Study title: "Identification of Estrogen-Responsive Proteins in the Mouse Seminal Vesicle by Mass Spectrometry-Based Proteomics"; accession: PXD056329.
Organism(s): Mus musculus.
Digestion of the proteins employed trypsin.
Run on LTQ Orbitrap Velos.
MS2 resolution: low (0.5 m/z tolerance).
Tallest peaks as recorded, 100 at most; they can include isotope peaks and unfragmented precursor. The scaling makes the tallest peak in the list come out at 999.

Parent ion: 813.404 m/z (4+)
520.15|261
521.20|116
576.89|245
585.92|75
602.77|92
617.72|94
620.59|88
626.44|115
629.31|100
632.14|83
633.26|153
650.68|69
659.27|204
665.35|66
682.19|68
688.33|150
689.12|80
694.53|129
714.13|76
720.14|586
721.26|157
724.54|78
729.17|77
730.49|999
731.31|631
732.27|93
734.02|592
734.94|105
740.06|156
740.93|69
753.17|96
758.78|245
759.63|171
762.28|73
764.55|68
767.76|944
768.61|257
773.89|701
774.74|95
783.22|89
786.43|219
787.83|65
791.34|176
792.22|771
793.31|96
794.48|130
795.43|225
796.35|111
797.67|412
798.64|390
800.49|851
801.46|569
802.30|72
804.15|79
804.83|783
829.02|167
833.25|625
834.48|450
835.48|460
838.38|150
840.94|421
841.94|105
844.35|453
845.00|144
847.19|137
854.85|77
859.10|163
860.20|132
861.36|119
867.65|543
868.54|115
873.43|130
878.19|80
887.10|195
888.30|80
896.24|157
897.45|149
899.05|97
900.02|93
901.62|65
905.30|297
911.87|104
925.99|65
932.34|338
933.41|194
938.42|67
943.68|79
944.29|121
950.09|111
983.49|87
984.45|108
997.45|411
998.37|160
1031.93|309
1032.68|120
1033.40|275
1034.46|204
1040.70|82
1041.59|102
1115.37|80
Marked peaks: 520.15 -> y4, 633.26 -> y5 +L, 720.14 -> y6 +S, 833.25 -> y7 +I, 932.34 -> y8 +V, 1033.40 -> y9 +T, 797.67 -> y14 2+, 840.94 -> y22 3+, 859.10 -> b7, 997.45 -> b17 2+, 844.35 -> b22 3+, 1031.93 -> y18 2+ or b18-H2O 2+, 521.20 -> y4 iso1, 721.26 -> y6 iso1, 933.41 -> y8 iso1, 1034.46 -> y9 iso1
Call: SC[+57.0215]RPNDEAC[+57.0215]VRDPVHTVSHTVISLPTFR (99%)
Modified residues: carbamidomethylation on C2 and carbamidomethylation on C9; Elemental formula: C137H220N44O44S2; Theoretical neutral mass: 3249.5771 Da; Intensity explained: 23%; Cleavages seen: 10 of 27; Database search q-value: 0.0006; Source protein: Fibulin-1 (Fbln1, Q08879); Position in protein: 582-609; Residues whose order the peaks leave open: S1-D6, A8-V14, H15-V17, S18-H19, P25-R28